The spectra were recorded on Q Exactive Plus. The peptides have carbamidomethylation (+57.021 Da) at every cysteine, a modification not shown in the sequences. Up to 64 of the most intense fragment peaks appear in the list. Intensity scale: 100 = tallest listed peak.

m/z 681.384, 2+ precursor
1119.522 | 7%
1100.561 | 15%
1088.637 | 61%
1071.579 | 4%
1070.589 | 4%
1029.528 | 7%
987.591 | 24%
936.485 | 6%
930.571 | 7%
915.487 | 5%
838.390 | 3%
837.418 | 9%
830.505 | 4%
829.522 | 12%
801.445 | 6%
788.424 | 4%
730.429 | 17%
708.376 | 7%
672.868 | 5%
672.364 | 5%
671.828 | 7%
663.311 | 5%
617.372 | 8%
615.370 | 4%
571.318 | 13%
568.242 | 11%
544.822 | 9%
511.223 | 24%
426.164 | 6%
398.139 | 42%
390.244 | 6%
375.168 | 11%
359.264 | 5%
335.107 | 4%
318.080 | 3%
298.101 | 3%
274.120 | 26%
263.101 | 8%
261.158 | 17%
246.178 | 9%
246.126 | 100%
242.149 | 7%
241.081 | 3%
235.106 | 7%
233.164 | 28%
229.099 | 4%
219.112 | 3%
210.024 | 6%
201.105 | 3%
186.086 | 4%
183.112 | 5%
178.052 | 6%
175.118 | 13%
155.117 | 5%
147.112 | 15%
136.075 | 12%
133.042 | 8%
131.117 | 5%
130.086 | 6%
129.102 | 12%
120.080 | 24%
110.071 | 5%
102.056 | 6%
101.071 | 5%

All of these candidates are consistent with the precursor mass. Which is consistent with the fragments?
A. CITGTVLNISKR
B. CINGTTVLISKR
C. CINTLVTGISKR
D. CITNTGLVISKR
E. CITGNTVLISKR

Choice A (CITGTVLNISKR). Number of matched b and y ions: 10 for A, 5 for B, 5 for C, 7 for D and 8 for E.

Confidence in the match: secure, 99%
Peak identities: {"a1": 133.04, "y1": 175.12, "a2": 246.13, "b2": 274.12, "b3": 375.17, "y3": 390.24, "y10++": 544.82, "y5": 617.37, "p-NH3++": 672.87, "y7": 829.52, "y8": 930.57, "y9": 987.59, "y10": 1088.64}